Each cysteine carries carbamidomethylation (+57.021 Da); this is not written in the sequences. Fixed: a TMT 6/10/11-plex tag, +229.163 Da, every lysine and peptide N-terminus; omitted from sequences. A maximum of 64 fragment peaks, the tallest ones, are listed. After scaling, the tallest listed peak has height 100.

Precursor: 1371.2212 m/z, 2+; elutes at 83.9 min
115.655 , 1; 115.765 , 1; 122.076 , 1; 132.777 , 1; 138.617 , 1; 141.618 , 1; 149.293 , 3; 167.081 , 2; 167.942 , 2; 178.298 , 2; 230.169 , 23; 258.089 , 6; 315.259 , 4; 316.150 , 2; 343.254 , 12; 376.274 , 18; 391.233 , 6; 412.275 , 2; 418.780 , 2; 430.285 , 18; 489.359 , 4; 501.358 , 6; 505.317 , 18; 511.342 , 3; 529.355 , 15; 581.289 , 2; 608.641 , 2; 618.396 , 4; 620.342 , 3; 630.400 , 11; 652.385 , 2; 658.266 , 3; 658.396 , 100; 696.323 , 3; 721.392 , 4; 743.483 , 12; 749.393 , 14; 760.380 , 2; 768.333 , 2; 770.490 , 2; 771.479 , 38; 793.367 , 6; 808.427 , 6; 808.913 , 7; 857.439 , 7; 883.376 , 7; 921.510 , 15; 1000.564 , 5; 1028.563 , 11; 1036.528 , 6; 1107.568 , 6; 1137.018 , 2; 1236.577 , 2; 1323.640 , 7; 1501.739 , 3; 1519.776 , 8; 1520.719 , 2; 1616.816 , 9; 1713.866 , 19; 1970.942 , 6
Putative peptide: LSVEIPCPPPVSEADLSTDEK (99%)
Chemical formula: C114[13C]8H199N25[15N]2O41S
Calculated monoisotopic mass: 2740.4247 Da
Intensity explained: 85%
Backbone bonds with an ion: 17 of 20
Source protein: Microtubule-associated protein 2 (Map2, P20357)
Protein positions: 1175-1195
Protein's organism: Mus musculus
Neutral mass: 2740.428 Da
Stretches of unproven order: P6-C7, P10-V11, S12-E13
Peak identities:
115.655 , 1 [unknown]; 115.765 , 1 [unknown]; 122.076 , 1 [unknown]; 132.777 , 1 [unknown]; 138.617 , 1 [unknown]; 141.618 , 1 [unknown]; 149.293 , 3 [unknown]; 167.081 , 2 [unknown]; 167.942 , 2 [unknown]; 178.298 , 2 [unknown]; 230.169 , 23 [tag ion]; 258.089 , 6 [int. PC]; 315.259 , 4 [a1]; 316.150 , 2 [int. SVE]; 343.254 , 12 [b1]; 376.274 , 18 [y1]; 391.233 , 6 [int. PPPV]; 412.275 , 2 [b2-H2O]; 418.780 , 2 [unknown]; 430.285 , 18 [b2]; 489.359 , 4 [unknown]; 501.358 , 6 [a3]; 505.317 , 18 [y2]; 511.342 , 3 [b3-H2O]; 529.355 , 15 [b3]; 581.289 , 2 [int. PPVSEA]; 608.641 , 2 [unknown]; 618.396 , 4 [unknown]; 620.342 , 3 [y3]; 630.400 , 11 [a4]; 652.385 , 2 [unknown]; 658.266 , 3 [unknown]; 658.396 , 100 [b4]; 696.323 , 3 [unknown]; 721.392 , 4 [y4]; 743.483 , 12 [a5]; 749.393 , 14 [unknown]; 760.380 , 2 [y12^2]; 768.333 , 2 [unknown]; 770.490 , 2 [unknown]; 771.479 , 38 [b5]; 793.367 , 6 [unknown]; 808.427 , 6 [y5]; 808.913 , 7 [y13^2]; 857.439 , 7 [y14^2]; 883.376 , 7 [unknown]; 921.510 , 15 [y6]; 1000.564 , 5 [a7]; 1028.563 , 11 [b7]; 1036.528 , 6 [y7]; 1107.568 , 6 [y8]; 1137.018 , 2 [unknown]; 1236.577 , 2 [unknown]; 1323.640 , 7 [y10]; 1501.739 , 3 [y12-H2O]; 1519.776 , 8 [y12]; 1520.719 , 2 [unknown]; 1616.816 , 9 [y13]; 1713.866 , 19 [y14]; 1970.942 , 6 [y16]

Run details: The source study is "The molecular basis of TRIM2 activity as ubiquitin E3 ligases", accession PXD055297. Organisms in this study: Homo sapiens and Mus musculus. Experimental condition: method: TMT isobaric labelling, high pH reversed-phase fractionation, nanoLC-MS/MS DDA; fraction: fraction 11. Proteolysis: trypsin. Peptide fragmentation: HCD.